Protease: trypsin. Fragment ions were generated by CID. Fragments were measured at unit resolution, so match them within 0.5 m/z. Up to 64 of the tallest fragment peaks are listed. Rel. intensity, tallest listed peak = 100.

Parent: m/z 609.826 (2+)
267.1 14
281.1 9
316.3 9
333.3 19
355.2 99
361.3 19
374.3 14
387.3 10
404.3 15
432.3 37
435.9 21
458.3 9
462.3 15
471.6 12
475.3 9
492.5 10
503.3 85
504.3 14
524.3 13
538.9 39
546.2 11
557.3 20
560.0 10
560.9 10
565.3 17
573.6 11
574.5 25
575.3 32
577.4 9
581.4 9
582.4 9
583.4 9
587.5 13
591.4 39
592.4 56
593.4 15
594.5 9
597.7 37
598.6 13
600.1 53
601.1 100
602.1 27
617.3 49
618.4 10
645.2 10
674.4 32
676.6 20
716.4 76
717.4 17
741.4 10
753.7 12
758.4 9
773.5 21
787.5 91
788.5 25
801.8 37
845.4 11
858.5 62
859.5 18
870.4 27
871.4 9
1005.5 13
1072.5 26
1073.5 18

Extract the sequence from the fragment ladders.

Precursor record: m/z 609.826 | charge 2+ | neutral mass 1217.637 Da.

y-ion ladder, read starting at the C-terminus, from H2O plus a proton (19.018):
y 374.3: +355.3 = a gap (residues unknown)
y 617.3: +243.0 = a gap, perhaps D + K/Q, or E + N, or G + W, or R + S
y 716.4: +99.1 = V
y 787.5: +71.1 = A
y 858.5: +71.0 = A
y 1005.5: +147.0 = F
Last y ion to whole peptide (MH+): 213.1 = a gap, perhaps G + R, or N + V

b ladder as read from the N-terminus, with a proton (1.007) as the base:
b 361.3: +360.3 = a gap (residues unknown)
b 432.3: +71.0 = A
b 845.4: +413.1 = a gap (residues unknown)
b 1072.5: +227.1 = a gap, perhaps A + R, or K/Q + V, or L/I + N
Gap from the last b ion to MH+ - H2O: 128.1 = K/Q

Reading, N- to C-terminus: [213.1 Da]FAAV[243.0 Da][227.1 Da](K/Q) (unresolved stretches are given as masses).

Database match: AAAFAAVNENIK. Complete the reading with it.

213.1 Da is AAA, whose residues add up to 213.111.
243.0 Da is NE, whose residues add up to 243.086.
227.1 Da is NI, whose residues add up to 227.127.
Its calculated mass is 1217.640 Da, and the precursor gives 1217.637.

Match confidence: almost certain, 99%
Interpreted peaks:
ion	m/z
precursor-18^2	601.1
y7	787.5
y4 or b6	503.3
y6	716.4
y8	858.5
y5	617.3
y10^2	538.9
b5	432.3
b11	1072.5
y7 isotope	788.5
y11^2	574.5
b4	361.3
a4	333.3
y8 isotope	859.5
b11 isotope	1073.5
y6 isotope	717.4
a5	404.3
y3	374.3
y9	1005.5
b9	845.4
y5 isotope	618.4
a6	475.3